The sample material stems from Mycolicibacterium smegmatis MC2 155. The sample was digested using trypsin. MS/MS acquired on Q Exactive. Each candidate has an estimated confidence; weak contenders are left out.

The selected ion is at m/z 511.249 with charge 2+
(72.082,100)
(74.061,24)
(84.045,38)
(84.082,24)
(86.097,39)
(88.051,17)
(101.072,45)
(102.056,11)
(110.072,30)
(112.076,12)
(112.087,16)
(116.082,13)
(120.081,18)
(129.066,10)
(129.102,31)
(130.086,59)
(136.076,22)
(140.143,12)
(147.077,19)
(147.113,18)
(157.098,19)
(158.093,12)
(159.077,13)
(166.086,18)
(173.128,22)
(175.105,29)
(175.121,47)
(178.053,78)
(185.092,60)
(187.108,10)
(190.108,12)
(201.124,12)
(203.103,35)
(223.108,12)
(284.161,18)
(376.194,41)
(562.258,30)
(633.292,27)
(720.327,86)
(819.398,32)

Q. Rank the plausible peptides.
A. TTVSAADNSR
Probability correct: 0.99
Competing matches: none

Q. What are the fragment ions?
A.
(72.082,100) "immonium V"
(74.061,24) "a(1)"
(84.045,38) "?"
(84.082,24) "?"
(86.097,39) "?"
(88.051,17) "?"
(101.072,45) "?"
(102.056,11) "?"
(110.072,30) "?"
(112.076,12) "?"
(112.087,16) "immonium R-NH3"
(116.082,13) "?"
(120.081,18) "?"
(129.066,10) "?"
(129.102,31) "?"
(130.086,59) "?"
(136.076,22) "?"
(140.143,12) "?"
(147.077,19) "?"
(147.113,18) "?"
(157.098,19) "?"
(158.093,12) "y(1)-NH3"
(159.077,13) "int SA"
(166.086,18) "?"
(173.128,22) "int TV-CO"
(175.105,29) "a(2)"
(175.121,47) "y(1)"
(178.053,78) "?"
(185.092,60) "b(2)-H2O"
(187.108,10) "int VS"
(190.108,12) "?"
(201.124,12) "int TV"
(203.103,35) "b(2)"
(223.108,12) "?"
(284.161,18) "b(3)-H2O"
(376.194,41) "y(3)"
(562.258,30) "y(5)"
(633.292,27) "y(6)"
(720.327,86) "y(7)"
(819.398,32) "y(8)"

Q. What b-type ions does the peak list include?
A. b2.